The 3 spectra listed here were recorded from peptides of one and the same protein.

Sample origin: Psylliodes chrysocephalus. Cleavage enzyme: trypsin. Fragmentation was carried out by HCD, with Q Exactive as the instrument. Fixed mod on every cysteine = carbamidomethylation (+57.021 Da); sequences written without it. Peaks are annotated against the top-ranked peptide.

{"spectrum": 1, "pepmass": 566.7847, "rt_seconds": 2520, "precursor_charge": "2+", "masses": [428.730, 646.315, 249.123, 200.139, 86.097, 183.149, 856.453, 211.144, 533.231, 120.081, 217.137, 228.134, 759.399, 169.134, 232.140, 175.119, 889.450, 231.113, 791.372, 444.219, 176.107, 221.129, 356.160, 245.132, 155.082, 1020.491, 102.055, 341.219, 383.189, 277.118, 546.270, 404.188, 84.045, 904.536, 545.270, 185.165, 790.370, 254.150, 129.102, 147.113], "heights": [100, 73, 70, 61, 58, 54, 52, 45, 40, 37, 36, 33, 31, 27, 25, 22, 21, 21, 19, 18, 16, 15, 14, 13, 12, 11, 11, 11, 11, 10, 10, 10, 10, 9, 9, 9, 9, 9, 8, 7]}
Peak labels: {"175.12": "y1+ +R", "404.19": "y3+ +ND", "533.23": "y4+ +E", "646.32": "y5+ +I", "759.40": "y6+ +L", "856.45": "y7+ +P", "428.73": "y7++", "277.12": "b2+ +EF", "356.16": "b3-H2O+", "102.06": "a1+", "249.12": "a2+", "183.15": "int(PL-CO)", "211.14": "int(PL)", "84.05": "immonium E-H2O", "86.10": "immonium L/I", "120.08": "immonium F"}
Assignment: EFPLIENDR
How sure: confident
Not ruled out: none

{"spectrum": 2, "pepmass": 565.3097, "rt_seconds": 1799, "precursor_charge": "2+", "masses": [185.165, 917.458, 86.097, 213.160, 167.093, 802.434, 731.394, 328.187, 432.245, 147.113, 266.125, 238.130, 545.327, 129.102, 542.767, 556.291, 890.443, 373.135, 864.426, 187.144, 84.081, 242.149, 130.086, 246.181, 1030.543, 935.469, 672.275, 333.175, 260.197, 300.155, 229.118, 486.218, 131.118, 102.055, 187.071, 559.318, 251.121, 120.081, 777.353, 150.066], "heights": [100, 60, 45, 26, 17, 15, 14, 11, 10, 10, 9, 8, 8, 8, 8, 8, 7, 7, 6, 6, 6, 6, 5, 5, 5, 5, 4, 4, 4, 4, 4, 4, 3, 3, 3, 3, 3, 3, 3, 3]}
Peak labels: {"147.11": "y1+ +K", "246.18": "y2+ +V", "432.25": "y4+ +GE", "545.33": "y5+ +I", "731.39": "y7+ +GE", "802.43": "y8+ +A", "917.46": "y9+ +D", "1030.54": "y10+ +I", "213.16": "b2+ +VI", "328.19": "b3+ +D", "129.10": "y1-H2O+", "130.09": "y1-NH3+", "185.17": "a2+", "187.07": "int(DA)", "229.12": "int(ID)", "300.16": "int(IDA)", "373.14": "int(DAGE)", "84.08": "immonium K-NH3", "86.10": "immonium L/I", "102.06": "immonium E"}
Assignment: VIDAGEIGEVK
How sure: confident
Not ruled out: none

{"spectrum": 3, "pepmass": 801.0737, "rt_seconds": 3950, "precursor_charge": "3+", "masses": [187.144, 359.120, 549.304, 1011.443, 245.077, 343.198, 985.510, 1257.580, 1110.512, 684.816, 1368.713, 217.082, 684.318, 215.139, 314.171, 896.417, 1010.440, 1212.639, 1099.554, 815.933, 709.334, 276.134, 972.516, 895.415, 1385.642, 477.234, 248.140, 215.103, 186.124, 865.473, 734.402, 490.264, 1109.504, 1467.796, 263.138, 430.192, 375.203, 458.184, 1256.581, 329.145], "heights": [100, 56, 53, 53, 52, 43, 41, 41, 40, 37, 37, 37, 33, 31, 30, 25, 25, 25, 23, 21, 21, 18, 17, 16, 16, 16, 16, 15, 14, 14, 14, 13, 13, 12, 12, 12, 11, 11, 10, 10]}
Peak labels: {"985.51": "y8+", "1099.55": "y9+ +N", "1212.64": "y10+ +L", "1467.80": "y13+ +VGV", "734.40": "y13++", "815.93": "y14++ +Y", "865.47": "y15++ +V", "972.52": "y17++ +DV", "245.08": "b2+ +DE", "359.12": "b3+ +N", "458.18": "b4+ +V", "217.08": "a2+", "430.19": "a4+", "314.17": "int(VDV)", "329.15": "int(NVD)", "477.23": "int(DVVY)"}
Assignment: DENVDVVYVGVLNPQHYDVVK
How sure: confident
Not ruled out: none
Probable second peptide in the scan: TIQFVDWCPTGFK, 2+, precursor 799.89. Ions: b2+ 215.14, b3+ 343.20, b4+ 490.26, y5+ 549.30, y6+ 709.33, y7+ 895.42, y8+ 1010.44, y9+ 1109.50, y10+ 1256.58

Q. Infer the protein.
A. Trans-1,2-dihydrobenzene-1,2-diol dehydrogenase (PSYICH_LOCUS4886, A0A9P0CIA7).

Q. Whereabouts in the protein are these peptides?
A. DENVDVVYVGVLNPQHYDVVK (64-84), VIDAGEIGEVK (138-148), EFPLIENDR (266-274).

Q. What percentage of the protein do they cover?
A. Out of 335 residues, 41; that is 12%.